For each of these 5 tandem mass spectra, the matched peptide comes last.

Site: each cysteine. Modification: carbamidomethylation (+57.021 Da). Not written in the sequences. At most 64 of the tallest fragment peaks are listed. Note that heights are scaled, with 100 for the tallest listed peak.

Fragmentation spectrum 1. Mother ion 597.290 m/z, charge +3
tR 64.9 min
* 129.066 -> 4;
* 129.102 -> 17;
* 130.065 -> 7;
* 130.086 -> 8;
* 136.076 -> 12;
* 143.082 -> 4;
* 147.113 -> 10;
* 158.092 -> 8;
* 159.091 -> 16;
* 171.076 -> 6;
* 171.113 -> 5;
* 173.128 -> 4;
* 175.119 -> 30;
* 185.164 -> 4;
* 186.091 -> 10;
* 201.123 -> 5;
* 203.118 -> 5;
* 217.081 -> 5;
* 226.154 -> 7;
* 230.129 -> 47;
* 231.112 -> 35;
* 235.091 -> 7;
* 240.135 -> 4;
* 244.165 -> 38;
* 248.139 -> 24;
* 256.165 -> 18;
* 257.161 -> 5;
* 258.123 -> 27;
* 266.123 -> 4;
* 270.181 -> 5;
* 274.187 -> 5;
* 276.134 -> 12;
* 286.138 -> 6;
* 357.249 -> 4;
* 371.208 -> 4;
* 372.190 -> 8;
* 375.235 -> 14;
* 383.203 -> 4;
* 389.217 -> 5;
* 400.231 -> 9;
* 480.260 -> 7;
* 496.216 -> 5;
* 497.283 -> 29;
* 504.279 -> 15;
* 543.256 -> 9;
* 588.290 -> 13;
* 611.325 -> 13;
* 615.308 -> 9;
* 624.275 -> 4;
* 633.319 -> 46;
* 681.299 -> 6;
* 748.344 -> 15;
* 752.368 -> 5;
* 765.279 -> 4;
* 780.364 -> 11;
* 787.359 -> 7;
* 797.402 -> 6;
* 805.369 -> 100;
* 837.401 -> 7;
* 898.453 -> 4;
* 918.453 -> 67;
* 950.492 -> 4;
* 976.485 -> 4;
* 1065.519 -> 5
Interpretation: [Acetyl]-PTKPMQFLGDEETVR [probable]
What each peak is: 158.092 y1-NH3 | 175.119 y1 | 257.161 y2-NH3 | 274.187 y2 | 286.138 internal LGD | 375.235 y3 | 389.217 internal QFL | 504.279 y4 | 588.290 y10-H2O 2+ | 615.308 y5-H2O | 633.319 y5 | 748.344 y6 | 787.359 y7-H2O | 805.369 y7 | 918.453 y8 | 1065.519 y9

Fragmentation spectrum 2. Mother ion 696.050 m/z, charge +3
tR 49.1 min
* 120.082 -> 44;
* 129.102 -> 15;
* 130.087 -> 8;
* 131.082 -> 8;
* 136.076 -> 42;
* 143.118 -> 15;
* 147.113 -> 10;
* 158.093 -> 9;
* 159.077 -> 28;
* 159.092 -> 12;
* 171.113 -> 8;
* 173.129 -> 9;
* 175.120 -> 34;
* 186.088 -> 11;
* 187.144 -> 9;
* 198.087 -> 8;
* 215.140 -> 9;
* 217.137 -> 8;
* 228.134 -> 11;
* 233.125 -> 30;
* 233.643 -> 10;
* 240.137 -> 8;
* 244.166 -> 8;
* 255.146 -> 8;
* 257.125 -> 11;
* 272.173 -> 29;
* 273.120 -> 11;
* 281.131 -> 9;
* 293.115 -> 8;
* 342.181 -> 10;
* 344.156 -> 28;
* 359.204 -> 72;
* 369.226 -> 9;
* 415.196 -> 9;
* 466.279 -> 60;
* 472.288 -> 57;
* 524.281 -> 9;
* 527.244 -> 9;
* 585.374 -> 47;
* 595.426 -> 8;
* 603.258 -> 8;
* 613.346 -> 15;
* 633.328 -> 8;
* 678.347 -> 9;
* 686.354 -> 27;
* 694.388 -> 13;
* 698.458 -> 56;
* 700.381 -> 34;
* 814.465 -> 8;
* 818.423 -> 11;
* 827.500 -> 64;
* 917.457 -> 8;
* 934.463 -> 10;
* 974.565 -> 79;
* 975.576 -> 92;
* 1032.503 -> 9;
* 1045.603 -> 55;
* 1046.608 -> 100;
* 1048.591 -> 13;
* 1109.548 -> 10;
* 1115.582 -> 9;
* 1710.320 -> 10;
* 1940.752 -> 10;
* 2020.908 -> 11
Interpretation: [Acetyl]-ELEKRASGQAFELILSPR [confident]
What each peak is: 120.082 imm. F | 131.082 internal AS-CO | 158.093 y1-NH3 | 159.077 internal AS | 175.120 y1 | 186.088 internal GQ | 228.134 y4-NH3 2+ | 255.146 y2-NH3 | 257.125 internal GQA | 272.173 y2 | 273.120 internal SGQ | 342.181 y3-NH3 | 344.156 internal ASGQ | 359.204 y3 | 472.288 y4 | 585.374 y5 | 698.458 y6 | 827.500 y7 | 974.565 y8 | 975.576 y8 13C | 1045.603 y9

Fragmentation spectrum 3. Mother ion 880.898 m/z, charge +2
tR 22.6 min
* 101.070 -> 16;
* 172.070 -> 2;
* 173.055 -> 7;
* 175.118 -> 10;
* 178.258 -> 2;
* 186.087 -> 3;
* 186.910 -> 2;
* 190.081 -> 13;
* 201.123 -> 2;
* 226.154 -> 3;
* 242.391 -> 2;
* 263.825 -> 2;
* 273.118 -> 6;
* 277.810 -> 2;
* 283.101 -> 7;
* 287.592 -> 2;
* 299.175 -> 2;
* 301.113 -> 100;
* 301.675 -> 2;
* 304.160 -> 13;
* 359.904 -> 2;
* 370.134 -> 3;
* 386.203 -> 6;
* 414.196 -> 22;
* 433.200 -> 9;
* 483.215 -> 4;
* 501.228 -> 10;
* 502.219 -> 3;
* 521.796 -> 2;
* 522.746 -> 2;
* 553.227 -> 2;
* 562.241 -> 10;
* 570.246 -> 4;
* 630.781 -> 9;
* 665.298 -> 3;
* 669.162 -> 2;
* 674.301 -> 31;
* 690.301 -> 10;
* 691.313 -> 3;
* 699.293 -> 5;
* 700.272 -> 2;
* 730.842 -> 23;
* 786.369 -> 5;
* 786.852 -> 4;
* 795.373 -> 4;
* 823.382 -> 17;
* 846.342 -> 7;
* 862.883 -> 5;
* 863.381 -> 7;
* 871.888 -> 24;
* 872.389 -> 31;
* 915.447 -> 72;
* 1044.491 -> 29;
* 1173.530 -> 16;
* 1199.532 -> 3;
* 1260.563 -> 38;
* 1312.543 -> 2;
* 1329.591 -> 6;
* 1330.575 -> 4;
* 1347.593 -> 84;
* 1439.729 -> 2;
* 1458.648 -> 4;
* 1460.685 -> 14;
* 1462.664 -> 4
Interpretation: N[Deamidated]GQISSEEPKQEEER [confident]
What each peak is: 101.070 imm. Q | 173.055 b2 | 175.118 y1 | 186.087 internal GQ | 201.123 internal IS | 226.154 internal PK | 273.118 a3 | 283.101 b3-H2O | 301.113 b3 | 304.160 y2 | 386.203 a4 | 414.196 b4 | 433.200 y3 | 483.215 b5-H2O | 501.228 b5 | 522.746 y8 2+ | 562.241 y4 | 570.246 b6-H2O | 630.781 y10 2+ | 665.298 y11-H2O 2+ | 674.301 y11 2+ | 690.301 y5 | 699.293 b7-H2O | 700.272 b7-NH3 | 730.842 y12 2+ | 823.382 y14 2+ | 846.342 b8 | 871.888 p-H2O 2+ | 872.389 p-NH3 2+ | 915.447 y7 | 1044.491 y8 | 1173.530 y9 | 1260.563 y10 | 1329.591 y11-H2O | 1330.575 y11-NH3 | 1347.593 y11 | 1460.685 y12

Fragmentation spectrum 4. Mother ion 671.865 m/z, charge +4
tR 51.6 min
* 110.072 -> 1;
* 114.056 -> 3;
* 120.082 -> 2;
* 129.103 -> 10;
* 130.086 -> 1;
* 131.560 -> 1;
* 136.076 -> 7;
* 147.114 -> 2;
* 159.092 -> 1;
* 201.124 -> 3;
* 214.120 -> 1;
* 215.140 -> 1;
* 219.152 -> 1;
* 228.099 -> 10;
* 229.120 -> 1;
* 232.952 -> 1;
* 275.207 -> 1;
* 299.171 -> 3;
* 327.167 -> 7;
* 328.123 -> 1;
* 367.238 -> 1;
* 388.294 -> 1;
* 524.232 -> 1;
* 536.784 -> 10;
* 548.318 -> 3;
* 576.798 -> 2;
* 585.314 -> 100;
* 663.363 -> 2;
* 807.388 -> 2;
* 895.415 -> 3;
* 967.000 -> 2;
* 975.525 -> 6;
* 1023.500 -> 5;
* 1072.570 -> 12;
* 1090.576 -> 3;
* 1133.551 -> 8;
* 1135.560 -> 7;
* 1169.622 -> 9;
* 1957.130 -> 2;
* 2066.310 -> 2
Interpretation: [Acetyl]-ANVADTKLYDILGVPPGASENELKK [probable]
What each peak is: 114.056 b1 | 129.103 y1-H2O | 130.086 y1-NH3 | 136.076 imm. Y | 147.114 y1 | 201.124 internal DI-CO | 214.120 internal NV | 228.099 b2 | 229.120 internal DI | 275.207 y2 | 299.171 a3 | 327.167 b3 | 367.238 internal LGVP | 388.294 y3 | 536.784 y10 2+ | 576.798 y11-NH3 2+ | 585.314 y11 2+ | 663.363 y13 2+ | 975.525 y9 | 1072.570 y10 | 1133.551 b10 | 1169.622 y11

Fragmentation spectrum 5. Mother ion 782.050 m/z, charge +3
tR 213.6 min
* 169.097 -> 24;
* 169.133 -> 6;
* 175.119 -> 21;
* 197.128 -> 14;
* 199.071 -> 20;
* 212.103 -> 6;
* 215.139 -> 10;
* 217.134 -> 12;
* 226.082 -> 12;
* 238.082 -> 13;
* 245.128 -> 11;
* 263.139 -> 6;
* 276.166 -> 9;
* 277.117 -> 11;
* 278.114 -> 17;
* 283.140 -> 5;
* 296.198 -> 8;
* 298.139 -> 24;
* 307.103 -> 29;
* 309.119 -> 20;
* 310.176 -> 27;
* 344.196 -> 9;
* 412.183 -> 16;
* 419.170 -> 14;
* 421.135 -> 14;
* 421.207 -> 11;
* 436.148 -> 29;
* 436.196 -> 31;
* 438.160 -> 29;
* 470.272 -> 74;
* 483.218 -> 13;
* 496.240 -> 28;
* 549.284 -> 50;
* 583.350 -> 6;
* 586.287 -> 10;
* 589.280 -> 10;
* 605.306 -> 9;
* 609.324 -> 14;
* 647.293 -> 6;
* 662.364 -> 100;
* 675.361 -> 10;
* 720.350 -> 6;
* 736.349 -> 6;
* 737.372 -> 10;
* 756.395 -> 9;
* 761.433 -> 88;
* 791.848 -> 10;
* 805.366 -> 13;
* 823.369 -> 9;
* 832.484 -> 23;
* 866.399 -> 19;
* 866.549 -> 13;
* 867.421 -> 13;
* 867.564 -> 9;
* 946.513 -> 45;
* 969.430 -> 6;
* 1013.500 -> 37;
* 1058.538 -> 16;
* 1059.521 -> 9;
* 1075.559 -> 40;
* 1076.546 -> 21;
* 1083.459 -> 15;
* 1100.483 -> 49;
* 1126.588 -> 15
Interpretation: FPVFNMSYNPAENAVLLCTR isolated at M+1 [probable]
What each peak is: 169.097 internal PA | 169.133 internal PV-CO | 175.119 y1 | 197.128 internal PV | 212.103 internal NP | 217.134 a2 | 245.128 b2 | 276.166 y2 | 278.114 internal YN | 283.140 internal NPA | 298.139 internal PAE | 344.196 b3 | 412.183 internal NPAE | 419.170 y3-NH3 | 436.196 y3 | 483.218 internal PAENA | 549.284 y4 | 589.280 internal PVFNM | 605.306 b5 | 662.364 y5 | 736.349 b6 | 761.433 y6 | 805.366 b7-H2O | 946.513 y8 | 1058.538 y9-NH3 | 1075.559 y9 | 1083.459 b9-NH3 | 1100.483 b9

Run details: The sample was taken from Homo sapiens. For digestion, trypsin was used. Fragmentation was done with HCD.